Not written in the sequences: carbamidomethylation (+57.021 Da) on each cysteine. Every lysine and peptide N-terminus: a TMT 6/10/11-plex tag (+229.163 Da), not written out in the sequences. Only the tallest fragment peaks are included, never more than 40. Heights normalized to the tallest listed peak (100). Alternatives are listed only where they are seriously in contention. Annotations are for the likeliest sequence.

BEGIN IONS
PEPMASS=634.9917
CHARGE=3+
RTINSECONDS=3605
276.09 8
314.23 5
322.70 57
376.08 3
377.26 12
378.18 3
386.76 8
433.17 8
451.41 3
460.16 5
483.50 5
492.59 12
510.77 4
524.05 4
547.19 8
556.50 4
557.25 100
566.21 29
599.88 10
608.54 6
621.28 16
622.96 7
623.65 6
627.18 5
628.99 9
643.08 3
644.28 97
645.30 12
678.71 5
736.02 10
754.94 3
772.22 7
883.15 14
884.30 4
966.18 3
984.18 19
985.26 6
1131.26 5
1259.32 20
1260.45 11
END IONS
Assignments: y4++ 322.70, y1+ 376.08, y5++ 386.76, y2+ 433.17, y6++ 460.16, b6-H2O++ 483.50, b6++ 492.59, y7++ 510.77, y3+ 547.19, b7-H2O++ 557.25, b7++ 566.21, b8-H2O++ 621.28, y4-NH3+ 627.18, precursor-H2O+++ 628.99, y4+ 644.28, y4+ isotope 645.30, b9++ 678.71, b4+ or b10++ 736.02, y5+ 772.22, b5+ 883.15, b5+ isotope 884.30, b6-H2O+ 966.18, b6+ 984.18, b6+ isotope 985.26, b7+ 1131.26, b8+ 1259.32, b8+ isotope 1260.45
Shortlist:
* SCCVFTFQPNGK (99%)
Mods: only the fixed ones
Molecular formula: C78[13C]8H133N19[15N]2O23S2
Theoretical neutral mass: 1901.9534 Da
Precursor error: -0.1 ppm
Matched intensity: 87%
Cleavages seen: 7 of 11
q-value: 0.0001
Order taken from the database: S1-F5

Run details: The sample derives from Mus musculus. Digested with trypsin. MS/MS fragmentation: CID. Expect fragment mass errors of up to 0.5 m/z.